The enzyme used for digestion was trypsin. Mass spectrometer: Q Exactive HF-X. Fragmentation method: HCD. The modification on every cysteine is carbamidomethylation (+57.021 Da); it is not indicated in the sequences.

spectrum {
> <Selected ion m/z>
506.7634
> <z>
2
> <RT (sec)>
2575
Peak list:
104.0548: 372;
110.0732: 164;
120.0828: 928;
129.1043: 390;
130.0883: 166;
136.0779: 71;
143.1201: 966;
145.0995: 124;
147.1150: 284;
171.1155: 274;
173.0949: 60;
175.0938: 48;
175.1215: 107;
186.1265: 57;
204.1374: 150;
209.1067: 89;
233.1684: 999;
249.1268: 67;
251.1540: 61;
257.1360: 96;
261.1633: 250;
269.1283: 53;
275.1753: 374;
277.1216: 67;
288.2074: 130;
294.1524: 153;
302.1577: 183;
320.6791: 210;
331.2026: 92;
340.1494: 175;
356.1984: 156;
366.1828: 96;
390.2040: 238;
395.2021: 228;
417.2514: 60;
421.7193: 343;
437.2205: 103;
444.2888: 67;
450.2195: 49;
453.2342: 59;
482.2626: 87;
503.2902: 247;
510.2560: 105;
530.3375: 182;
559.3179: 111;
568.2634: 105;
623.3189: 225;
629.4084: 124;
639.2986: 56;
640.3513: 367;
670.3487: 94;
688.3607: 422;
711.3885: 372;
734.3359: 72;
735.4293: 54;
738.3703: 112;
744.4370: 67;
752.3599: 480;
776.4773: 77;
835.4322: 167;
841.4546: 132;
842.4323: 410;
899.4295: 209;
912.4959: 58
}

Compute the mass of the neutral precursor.
The calculation (m/z − 1.00728) × 2 returns 1011.512 Da.

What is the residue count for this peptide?
It contains 8 residues.

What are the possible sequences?
LFEDITM(ox)K
Certainty: 99%

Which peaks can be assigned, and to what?
M immonium	104.0548
F immonium	120.0828
y1-H2O	129.1043
y1-NH3	130.0883
y1	147.1150
a2	233.1684
b2	261.1633
y2	294.1524
y3-CH4SO	331.2026
b3	390.2040
y3	395.2021
y4-CH4SO	444.2888
y7++	450.2195
y5-CH4SO	559.3179
y5	623.3189
y6-CH4SO	688.3607
y6	752.3599
y7-CH4SO	835.4322
y7	899.4295

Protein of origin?
ABC transporter ATP-binding protein (ykpA, A0A1D2KY73, Brochothrix thermosphacta), residues 17 to 24.